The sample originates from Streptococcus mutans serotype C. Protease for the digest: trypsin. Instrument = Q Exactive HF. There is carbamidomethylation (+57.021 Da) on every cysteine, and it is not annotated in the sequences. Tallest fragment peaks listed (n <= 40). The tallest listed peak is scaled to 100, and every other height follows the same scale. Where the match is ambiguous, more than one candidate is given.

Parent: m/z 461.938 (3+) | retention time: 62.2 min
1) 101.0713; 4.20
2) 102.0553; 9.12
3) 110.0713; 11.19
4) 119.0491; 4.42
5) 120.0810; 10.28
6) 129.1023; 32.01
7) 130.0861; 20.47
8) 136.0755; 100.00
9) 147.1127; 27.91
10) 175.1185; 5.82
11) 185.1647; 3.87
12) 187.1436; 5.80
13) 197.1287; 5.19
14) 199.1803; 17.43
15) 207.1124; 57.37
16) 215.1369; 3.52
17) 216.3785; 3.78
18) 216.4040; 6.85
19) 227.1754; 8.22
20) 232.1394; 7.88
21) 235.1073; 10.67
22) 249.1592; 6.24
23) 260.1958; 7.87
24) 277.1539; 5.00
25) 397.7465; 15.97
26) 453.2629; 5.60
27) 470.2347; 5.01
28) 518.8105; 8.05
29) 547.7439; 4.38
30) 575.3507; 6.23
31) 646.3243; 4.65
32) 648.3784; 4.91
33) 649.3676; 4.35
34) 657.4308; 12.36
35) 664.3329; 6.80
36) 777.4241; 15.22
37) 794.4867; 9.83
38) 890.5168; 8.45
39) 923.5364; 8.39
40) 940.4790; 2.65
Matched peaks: Imm-Q (101.07) | Imm-E (102.06) | Imm-H (110.07) | y1-18 (129.10) | y1-17 (130.09) | Imm-Y (136.08) | y1 (147.11) | y3(2+) (187.14) | int. LL-28 (199.18) | a2 (207.11) | int. LL (227.18) | b2 (235.11) | int. YL-28 (249.16) | y2 (260.20) | int. YL (277.15) | y7(2+) (397.75) | y8-18(2+) (453.26) | y9(2+) (518.81) | y10(2+) (575.35) | y6 (657.43) | y7 (794.49) | y8 (923.54)
Sequence: AYLLEHGVQLIK
Probability correct: 0.99
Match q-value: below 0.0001; Protein: Adapter protein MecA (mecA, Q8DW33); Order taken from the database: A1-Y2, G7-Q9